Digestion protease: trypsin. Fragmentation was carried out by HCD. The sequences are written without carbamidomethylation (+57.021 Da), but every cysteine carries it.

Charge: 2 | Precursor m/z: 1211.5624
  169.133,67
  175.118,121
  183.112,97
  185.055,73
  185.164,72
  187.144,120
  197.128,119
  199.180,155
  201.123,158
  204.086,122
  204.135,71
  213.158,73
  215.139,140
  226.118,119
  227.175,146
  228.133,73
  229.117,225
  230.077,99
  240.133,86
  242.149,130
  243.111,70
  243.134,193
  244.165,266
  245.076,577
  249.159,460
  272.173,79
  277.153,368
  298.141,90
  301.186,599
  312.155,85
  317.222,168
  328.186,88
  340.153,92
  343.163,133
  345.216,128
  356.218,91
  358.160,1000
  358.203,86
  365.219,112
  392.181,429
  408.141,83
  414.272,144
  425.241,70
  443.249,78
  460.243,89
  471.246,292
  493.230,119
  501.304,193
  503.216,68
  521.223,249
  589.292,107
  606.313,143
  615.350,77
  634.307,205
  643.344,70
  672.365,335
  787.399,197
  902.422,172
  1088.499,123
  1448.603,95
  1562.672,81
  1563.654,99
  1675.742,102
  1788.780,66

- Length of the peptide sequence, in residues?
  Residues: 21.

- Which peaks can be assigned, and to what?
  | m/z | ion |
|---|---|
| 244.165 | y2 |
| 301.186 | y3 |
| 414.272 | y4 |
| 501.304 | y5 |
| 615.350 | y6 |
| 672.365 | y7 |
| 787.399 | y8 |
| 902.422 | y9 |
| 1088.499 | y10 |
| 1448.603 | y13 |
| 1562.672 | y14 |
| 1675.742 | y15 |
| 277.153 | b2 |
| 392.181 | b3 |
| 521.223 | b4 |
| 634.307 | b5 |
| 503.216 | b4-H2O |
| 249.159 | a2 |
| 493.230 | a4 |
| 606.313 | a5 |
| 343.163 | internal LND |
| 356.218 | internal ELI |
| 358.160 | internal LDE |
| 471.246 | internal LDEL |

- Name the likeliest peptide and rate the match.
  YLDELILNDNMWDDGNSLGPK
Confidence: very high, 99%

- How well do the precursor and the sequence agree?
  The m/z calculates to 1211.5652, so the error is -2.3 ppm.

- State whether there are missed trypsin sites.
  None were missed.

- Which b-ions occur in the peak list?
  b2, b3, b4 and b5.

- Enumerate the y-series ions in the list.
  y2, y3, y4, y5, y6, y7, y8, y9, y10, y13, y14 and y15.